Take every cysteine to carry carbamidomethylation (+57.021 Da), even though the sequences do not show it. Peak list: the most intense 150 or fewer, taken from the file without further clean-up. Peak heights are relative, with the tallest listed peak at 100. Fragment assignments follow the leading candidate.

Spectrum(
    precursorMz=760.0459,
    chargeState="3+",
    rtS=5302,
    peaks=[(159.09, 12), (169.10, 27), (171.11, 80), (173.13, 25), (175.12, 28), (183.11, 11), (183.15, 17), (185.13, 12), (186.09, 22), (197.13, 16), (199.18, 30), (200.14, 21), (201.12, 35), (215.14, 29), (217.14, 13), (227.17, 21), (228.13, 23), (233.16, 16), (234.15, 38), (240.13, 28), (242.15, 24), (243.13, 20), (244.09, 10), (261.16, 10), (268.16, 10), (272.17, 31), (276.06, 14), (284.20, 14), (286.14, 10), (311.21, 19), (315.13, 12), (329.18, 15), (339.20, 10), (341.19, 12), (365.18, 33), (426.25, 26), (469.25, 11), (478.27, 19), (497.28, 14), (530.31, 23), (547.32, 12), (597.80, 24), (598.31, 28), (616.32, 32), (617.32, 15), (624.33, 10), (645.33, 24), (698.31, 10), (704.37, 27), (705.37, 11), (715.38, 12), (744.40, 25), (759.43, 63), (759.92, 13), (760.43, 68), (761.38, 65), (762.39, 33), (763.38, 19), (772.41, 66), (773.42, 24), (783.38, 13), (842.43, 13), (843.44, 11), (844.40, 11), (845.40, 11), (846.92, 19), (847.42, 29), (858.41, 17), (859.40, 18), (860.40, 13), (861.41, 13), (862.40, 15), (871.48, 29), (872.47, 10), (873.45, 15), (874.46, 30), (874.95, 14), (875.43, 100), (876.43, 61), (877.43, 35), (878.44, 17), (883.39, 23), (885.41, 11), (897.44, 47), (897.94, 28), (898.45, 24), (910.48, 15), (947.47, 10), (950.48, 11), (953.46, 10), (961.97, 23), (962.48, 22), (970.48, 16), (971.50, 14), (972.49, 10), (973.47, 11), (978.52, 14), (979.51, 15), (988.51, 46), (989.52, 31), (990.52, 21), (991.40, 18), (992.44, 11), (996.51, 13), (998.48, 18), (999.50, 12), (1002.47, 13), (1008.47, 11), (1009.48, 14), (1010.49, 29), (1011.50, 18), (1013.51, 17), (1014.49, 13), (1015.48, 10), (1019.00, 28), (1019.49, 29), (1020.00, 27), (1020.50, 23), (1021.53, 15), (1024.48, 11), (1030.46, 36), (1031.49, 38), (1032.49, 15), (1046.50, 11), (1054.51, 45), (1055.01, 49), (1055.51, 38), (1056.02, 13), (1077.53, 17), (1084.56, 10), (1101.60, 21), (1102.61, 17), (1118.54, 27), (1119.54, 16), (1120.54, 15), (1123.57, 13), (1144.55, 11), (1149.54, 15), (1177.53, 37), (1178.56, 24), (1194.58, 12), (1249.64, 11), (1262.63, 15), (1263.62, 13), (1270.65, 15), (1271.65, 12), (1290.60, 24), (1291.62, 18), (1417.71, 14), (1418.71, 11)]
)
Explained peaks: none made
Match: no reliable match
Measured neutral mass: 2277.116 Da

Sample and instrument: Derived from Nasonia vitripennis. Protein cleavage by trypsin. Instrument for these spectra: Q Exactive HF.